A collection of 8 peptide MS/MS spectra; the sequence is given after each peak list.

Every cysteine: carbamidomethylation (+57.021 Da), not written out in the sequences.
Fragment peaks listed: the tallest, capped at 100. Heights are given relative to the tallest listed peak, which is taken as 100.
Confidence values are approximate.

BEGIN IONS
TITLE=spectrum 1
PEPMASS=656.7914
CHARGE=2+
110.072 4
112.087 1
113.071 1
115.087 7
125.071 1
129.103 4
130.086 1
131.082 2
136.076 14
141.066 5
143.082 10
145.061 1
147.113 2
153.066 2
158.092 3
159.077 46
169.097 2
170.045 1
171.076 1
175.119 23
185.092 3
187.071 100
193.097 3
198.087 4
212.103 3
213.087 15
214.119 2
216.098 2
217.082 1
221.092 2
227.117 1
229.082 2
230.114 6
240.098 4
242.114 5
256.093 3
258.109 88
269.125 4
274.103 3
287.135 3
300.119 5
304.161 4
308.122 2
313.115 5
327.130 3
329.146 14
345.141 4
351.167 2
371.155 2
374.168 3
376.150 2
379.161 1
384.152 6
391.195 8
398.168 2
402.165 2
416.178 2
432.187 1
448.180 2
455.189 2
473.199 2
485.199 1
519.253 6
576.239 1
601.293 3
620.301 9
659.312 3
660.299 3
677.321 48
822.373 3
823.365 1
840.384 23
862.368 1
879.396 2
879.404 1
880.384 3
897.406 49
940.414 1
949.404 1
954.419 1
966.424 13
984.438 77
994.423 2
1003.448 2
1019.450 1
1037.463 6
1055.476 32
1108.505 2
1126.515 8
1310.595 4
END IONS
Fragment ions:
175.12  y(1) +R
304.16  y(2) +E
391.20  y(3) +S
519.25  y(4) +Q
620.30  y(5) +T
677.32  y(6) +G
840.38  y(7) +Y
897.41  y(8) +G
984.44  y(9) +S
1055.48  y(10) +A
1126.52  y(11) +A
187.07  b(2) +DA
258.11  b(3) +A
329.15  b(4) +A
416.18  b(5) +S
473.20  b(6) +G
158.09  y(1)-NH3
287.14  y(2)-NH3
374.17  y(3)-NH3
659.31  y(6)-H2O
660.30  y(6)-NH3
822.37  y(7)-H2O
823.37  y(7)-NH3
879.40  y(8)-H2O
880.38  y(8)-NH3
966.42  y(9)-H2O
1037.46  y(10)-H2O
1108.51  y(11)-H2O
240.10  b(3)-H2O
398.17  b(5)-H2O
455.19  b(6)-H2O
159.08  a(2)
230.11  a(3)
115.09  int(AA-CO)
143.08  int(AA)
145.06  int(SG)
193.10  int(GY-CO)
198.09  int(QS-H2O)
214.12  int(AAA)
216.10  int(QS)
217.08  int(SE)
221.09  int(GY)
308.12  int(SGY)
327.13  int(QSE-H2O)
345.14  int(QSE)
379.16  int(ASGY)
112.09  immonium R-NH3
136.08  immonium Y
Top hit: DAAASGYGTQSER (confidence 99%)

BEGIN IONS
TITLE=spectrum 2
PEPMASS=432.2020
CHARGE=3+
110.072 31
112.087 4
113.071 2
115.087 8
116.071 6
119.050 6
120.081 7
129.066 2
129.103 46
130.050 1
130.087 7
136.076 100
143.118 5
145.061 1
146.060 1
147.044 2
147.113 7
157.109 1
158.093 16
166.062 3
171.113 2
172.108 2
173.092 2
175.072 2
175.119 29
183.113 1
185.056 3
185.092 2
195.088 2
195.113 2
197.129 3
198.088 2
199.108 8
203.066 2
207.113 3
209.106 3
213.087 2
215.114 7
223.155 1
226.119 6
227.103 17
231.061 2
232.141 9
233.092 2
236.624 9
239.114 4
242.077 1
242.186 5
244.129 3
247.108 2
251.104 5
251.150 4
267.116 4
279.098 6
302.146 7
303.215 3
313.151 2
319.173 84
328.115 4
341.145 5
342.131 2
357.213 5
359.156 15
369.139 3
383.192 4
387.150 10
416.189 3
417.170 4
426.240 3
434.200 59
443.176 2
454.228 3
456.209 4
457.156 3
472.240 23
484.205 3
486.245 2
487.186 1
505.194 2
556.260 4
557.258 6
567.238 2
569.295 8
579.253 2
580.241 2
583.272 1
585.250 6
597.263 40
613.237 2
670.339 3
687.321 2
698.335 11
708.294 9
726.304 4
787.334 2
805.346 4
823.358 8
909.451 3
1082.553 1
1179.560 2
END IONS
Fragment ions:
175.12  y(1) +R
232.14  y(2) +G
319.17  y(3) +S
434.20  y(4) +D
597.26  y(5) +Y
726.30  y(6) +E
823.36  y(7) +P
242.19  b(2) +IK
357.21  b(3) +D
472.24  b(4) +D
236.62  b(4)(2+)
569.30  b(5) +P
698.34  b(6) +E
157.11  y(1)-H2O
158.09  y(1)-NH3
215.11  y(2)-NH3
302.15  y(3)-NH3
416.19  y(4)-H2O
417.17  y(4)-NH3
579.25  y(5)-H2O
580.24  y(5)-NH3
708.29  y(6)-H2O
805.35  y(7)-H2O
454.23  b(4)-H2O
670.34  a(6)
145.06  int(SG)
175.07  int(DS-CO)
185.06  int(DS-H2O)
185.09  int(DP-CO)
199.11  int(PE-CO)
203.07  int(DS)
213.09  int(DP)
227.10  int(PE)
231.06  int(DD)
244.13  int(KD)
251.10  int(YD-CO)
279.10  int(YD)
328.12  int(DDP)
342.13  int(DPE)
359.16  int(KDD)
456.21  int(KDDP)
457.16  int(DDPE)
505.19  int(DPEY)
112.09  immonium R-NH3
136.08  immonium Y
Top hit: IKDDPEYDSGR (confidence 95%)

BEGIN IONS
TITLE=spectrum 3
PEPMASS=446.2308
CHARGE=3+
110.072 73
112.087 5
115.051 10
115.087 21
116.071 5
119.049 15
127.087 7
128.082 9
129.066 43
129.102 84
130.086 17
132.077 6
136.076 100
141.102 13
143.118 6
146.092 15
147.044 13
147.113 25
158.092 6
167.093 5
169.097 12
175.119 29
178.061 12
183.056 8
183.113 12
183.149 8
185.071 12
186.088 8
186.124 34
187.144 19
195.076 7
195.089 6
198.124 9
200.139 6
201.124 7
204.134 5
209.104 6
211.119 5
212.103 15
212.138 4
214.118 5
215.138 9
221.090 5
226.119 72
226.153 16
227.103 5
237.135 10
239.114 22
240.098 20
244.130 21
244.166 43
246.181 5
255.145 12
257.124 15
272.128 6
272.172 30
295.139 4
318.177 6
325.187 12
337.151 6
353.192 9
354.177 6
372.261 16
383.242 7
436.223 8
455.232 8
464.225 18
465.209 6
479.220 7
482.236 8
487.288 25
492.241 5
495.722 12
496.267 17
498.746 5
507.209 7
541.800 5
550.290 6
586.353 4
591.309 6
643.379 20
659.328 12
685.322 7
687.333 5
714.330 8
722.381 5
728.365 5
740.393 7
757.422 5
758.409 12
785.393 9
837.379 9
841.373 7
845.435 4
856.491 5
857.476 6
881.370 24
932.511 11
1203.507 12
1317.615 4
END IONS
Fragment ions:
147.11  y(1) +K
204.13  y(2) +G
318.18  y(3) +N
455.23  y(4) +H
353.19  y(6)(2+) +HL
214.12  b(2) +NV
129.10  y(1)-H2O
130.09  y(1)-NH3
845.44  y(8)-CH4SO
186.12  a(2)
110.07  immonium H
Top hit: NVTLM(ox)GHLHNGK (confidence 90%)

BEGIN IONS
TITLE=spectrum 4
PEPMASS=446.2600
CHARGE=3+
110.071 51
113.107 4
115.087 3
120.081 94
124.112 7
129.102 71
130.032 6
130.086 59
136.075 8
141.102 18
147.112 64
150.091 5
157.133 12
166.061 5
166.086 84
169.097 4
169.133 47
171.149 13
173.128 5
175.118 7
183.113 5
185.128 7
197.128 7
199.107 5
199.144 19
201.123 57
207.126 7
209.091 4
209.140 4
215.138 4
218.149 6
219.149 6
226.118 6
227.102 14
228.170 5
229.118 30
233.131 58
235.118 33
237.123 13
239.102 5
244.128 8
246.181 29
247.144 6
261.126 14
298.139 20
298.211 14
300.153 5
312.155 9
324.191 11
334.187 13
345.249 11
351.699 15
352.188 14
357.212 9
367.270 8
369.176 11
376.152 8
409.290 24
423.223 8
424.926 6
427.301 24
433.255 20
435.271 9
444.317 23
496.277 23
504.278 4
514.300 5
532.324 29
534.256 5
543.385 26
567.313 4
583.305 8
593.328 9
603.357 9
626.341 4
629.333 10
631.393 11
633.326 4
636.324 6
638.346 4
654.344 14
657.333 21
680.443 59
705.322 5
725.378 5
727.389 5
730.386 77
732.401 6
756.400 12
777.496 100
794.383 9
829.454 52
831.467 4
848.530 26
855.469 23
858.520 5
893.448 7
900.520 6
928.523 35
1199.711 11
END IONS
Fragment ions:
147.11  y(1) +K
246.18  y(2) +V
345.25  y(3) +V
173.13  y(3)(2+)
444.32  y(4) +V
543.39  y(5) +V
680.44  y(6) +H
777.50  y(7) +P
848.53  y(8) +A
261.13  b(2) +M(ox)L
376.15  b(3) +D
794.38  b(7)
893.45  b(8) +V
129.10  y(1)-H2O
130.09  y(1)-NH3
228.17  y(2)-H2O
197.13  b(2)-CH4SO
312.16  b(3)-CH4SO
496.28  b(5)-CH4SO
593.33  b(6)-CH4SO
730.39  b(7)-CH4SO
829.45  b(8)-CH4SO
928.52  b(9)-CH4SO
233.13  a(2)
424.93  precursor-CH4SO(3+)
298.21  int(VVV)
300.15  int(DIA)
334.19  int(PHV)
433.26  int(PHVV)
435.27  int(HVVV)
532.32  int(PHVVV)
631.39  int(PHVVVV)
110.07  immonium H
Top hit: M(ox)LDIAPHVVVVK (confidence 99%)

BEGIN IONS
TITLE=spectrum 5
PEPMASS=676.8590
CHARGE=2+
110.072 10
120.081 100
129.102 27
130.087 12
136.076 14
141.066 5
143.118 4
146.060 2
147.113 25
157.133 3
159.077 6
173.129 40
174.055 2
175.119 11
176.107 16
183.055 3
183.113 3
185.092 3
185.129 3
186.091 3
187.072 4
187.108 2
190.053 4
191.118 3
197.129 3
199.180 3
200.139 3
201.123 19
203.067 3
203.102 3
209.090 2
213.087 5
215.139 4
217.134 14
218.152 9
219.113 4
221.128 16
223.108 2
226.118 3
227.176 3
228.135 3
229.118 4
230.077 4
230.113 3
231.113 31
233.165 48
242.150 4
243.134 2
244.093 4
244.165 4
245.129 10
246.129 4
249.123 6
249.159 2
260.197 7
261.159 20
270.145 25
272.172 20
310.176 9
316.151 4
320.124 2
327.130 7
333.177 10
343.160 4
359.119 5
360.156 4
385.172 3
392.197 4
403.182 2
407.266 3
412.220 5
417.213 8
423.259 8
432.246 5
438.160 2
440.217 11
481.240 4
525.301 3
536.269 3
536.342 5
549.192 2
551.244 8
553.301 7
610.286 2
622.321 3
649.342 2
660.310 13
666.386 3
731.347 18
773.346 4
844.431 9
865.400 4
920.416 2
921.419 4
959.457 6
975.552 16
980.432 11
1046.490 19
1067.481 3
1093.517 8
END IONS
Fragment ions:
147.11  y(1) +K
310.18  y(2) +Y
423.26  y(3) +L
536.34  y(4) +I
975.55  y(8)
249.12  b(2) +FT
129.10  y(1)-H2O
130.09  y(1)-NH3
231.11  b(2)-H2O
360.16  b(3)-H2O
221.13  a(2)
327.13  int(PDN)
343.16  int(DNL)
440.22  int(PDNL)
553.30  int(PDNLI)
666.39  int(PDNLIL)
120.08  immonium F
136.08  immonium Y
Top hit: FTEPDNLILYK (confidence 99%)

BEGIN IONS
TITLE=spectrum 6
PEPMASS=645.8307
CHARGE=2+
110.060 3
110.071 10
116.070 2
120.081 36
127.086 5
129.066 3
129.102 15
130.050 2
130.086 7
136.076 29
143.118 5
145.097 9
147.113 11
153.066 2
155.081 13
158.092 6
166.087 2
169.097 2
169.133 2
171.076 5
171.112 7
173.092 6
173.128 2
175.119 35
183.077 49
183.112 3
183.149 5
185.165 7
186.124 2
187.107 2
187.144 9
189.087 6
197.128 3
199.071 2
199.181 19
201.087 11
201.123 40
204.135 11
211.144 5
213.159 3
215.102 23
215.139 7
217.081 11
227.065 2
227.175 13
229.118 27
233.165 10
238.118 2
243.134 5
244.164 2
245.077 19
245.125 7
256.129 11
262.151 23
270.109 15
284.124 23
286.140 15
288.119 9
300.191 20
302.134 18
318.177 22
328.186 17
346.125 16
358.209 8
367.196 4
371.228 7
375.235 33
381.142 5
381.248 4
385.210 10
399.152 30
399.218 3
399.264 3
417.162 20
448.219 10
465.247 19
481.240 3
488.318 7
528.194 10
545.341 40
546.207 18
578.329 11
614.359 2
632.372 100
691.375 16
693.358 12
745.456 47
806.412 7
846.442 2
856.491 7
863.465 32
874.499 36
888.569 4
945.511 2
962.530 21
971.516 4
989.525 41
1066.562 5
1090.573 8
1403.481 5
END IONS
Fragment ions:
175.12  y(1) +R
262.15  y(2) +S
375.24  y(3) +L
488.32  y(4) +I
545.34  y(5) +G
632.37  y(6) +S
745.46  y(7) +L
874.50  y(8) +E
989.53  y(9) +D
1090.57  y(10) +T
130.05  b(1) +(ac)-S
201.09  b(2) +A
302.13  b(3) +T
417.16  b(4) +D
546.21  b(5) +E
158.09  y(1)-NH3
245.13  y(2)-NH3
358.21  y(3)-NH3
614.36  y(6)-H2O
856.49  y(8)-H2O
971.52  y(9)-H2O
183.08  b(2)-H2O
284.12  b(3)-H2O
399.15  b(4)-H2O
528.19  b(5)-H2O
173.09  a(2)
143.12  int(GI-CO)
171.11  int(GI)
173.13  int(LS-CO)
183.11  int(LS-H2O)
189.09  int(TD-CO)
199.07  int(TD-H2O)
199.18  int(IL-CO)
201.12  int(LS)
215.14  int(EL-CO)
217.08  int(TD)
227.07  int(DE-H2O)
227.18  int(IL)
243.13  int(EL)
245.08  int(DE)
270.11  int(ATD-H2O)
288.12  int(ATD)
346.13  int(TDE)
371.23  int(LSGI)
Top hit: (ac)-SATDELSGILSR (confidence 99%)

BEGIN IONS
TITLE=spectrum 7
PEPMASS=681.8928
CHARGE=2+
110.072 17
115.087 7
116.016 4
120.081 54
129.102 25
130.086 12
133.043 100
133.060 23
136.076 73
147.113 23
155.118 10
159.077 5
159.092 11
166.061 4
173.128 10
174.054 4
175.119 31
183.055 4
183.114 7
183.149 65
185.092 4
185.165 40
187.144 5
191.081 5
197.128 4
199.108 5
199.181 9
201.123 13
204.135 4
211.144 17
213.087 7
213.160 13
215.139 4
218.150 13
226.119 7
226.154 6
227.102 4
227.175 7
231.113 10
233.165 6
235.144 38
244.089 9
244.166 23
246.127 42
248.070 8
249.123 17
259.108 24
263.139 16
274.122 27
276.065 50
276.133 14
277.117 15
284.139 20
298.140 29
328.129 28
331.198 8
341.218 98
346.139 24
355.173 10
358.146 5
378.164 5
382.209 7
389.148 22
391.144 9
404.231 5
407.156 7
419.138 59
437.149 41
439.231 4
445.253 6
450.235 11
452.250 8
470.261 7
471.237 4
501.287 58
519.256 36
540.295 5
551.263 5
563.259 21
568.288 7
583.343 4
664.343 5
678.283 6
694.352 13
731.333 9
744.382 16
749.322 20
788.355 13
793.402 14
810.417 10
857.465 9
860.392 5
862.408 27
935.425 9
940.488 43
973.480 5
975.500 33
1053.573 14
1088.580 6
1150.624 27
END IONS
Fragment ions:
147.11  y(1) +K
244.17  y(2) +P
341.22  y(3) +P
470.26  y(4) +E
583.34  y(5) +I
940.49  y(8) +GNW
1053.57  y(9) +I
1150.62  y(10) +P
213.16  b(2) +VL
129.10  y(1)-H2O
130.09  y(1)-NH3
226.15  y(2)-H2O
452.25  y(4)-H2O
185.17  a(2)
159.09  immonium W
Top hit: VLPIGNWIEPPK (confidence 99%)

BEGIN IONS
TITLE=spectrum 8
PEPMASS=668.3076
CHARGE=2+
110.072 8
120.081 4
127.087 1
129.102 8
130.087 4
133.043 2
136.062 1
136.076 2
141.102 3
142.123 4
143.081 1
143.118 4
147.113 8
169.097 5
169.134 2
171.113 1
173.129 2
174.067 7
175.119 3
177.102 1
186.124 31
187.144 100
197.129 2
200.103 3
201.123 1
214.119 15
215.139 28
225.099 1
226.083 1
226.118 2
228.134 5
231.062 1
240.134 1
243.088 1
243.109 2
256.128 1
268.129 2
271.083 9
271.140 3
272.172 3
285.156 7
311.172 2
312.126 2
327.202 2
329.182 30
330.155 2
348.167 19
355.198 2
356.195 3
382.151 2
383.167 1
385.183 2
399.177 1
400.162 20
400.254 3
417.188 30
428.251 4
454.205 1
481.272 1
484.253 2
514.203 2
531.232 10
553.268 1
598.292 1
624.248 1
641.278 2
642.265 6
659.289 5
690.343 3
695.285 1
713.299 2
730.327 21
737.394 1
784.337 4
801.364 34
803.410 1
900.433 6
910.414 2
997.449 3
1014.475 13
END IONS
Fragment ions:
175.12  y(1) +R
272.17  y(2) +P
690.34  y(6)
231.06  b(2) +DD
484.25  y(4)-H2O
Top hit: DDSNTLSTTEPR (confidence 90%)

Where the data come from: The study covers Spodoptera frugiperda and Trichoplusia ni. Digestion was done with trypsin. Fragments with a clear isotope pattern were recalculated as singly charged ions.